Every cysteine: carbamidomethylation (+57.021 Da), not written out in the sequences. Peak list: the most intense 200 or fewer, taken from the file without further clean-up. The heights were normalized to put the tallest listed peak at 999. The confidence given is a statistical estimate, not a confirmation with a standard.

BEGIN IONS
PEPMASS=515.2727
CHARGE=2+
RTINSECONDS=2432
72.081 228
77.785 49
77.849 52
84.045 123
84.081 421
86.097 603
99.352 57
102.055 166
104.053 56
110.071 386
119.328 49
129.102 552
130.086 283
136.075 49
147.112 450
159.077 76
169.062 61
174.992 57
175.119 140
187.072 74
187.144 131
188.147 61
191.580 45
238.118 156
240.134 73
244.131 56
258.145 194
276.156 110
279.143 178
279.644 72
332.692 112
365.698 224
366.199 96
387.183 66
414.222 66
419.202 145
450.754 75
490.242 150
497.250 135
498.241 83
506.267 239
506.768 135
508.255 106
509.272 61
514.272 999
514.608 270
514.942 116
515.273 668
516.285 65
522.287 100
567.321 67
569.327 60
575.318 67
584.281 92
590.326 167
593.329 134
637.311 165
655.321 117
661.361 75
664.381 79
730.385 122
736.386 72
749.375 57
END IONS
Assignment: EGIHAFVEK, firm
Modifications: none | Elemental formula: C47H72N12O14 | Calculated mass: 1028.5291 Da | Mass error: +1.7 ppm | Cleavages seen: 8 of 8 | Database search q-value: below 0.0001 | From protein: Enoyl-CoA hydratase (BATR1942_02825, A0ABN3ZBH4) | Protein positions: 245-253 | Observed mass: 1028.531 Da | Stretches of unproven order: none
Fragment ions: 515.273 -> precursor^2+ | 86.097 -> L/I immonium | 129.102 -> y1-H2O | 147.112 -> y1 | 84.081 -> K-NH3 immonium | 110.071 -> H immonium | 130.086 -> y1-NH3 | 506.267 -> precursor-H2O^2+ | 72.081 -> V immonium | 365.698 -> y6^2+ | 258.145 -> y2-H2O | 102.055 -> a1 | 637.311 -> b6-H2O | 490.242 -> b5-H2O | 419.202 -> b4-H2O | 506.768 -> precursor-H2O^2+ iso1 | 593.329 -> y5 | 84.045 -> E-H2O immonium | 730.385 -> y6 | 655.321 -> b6 | 276.156 -> y2 | 508.255 -> b5 | 522.287 -> y4 | 366.199 -> y6^2+ iso1 | 159.077 -> a2 | 450.754 -> y8^2+ | 187.072 -> b2 | 736.386 -> b7-H2O | 575.318 -> y5-H2O | 169.062 -> b2-H2O

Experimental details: Sample from Bacillus atrophaeus ATCC 9372. The sample: strain: ATCC 9372; material: spores; extract: SDS-PAGE single band, trypsin digest. The protein sample was treated with trypsin for digestion. Instrument: Q Exactive HF.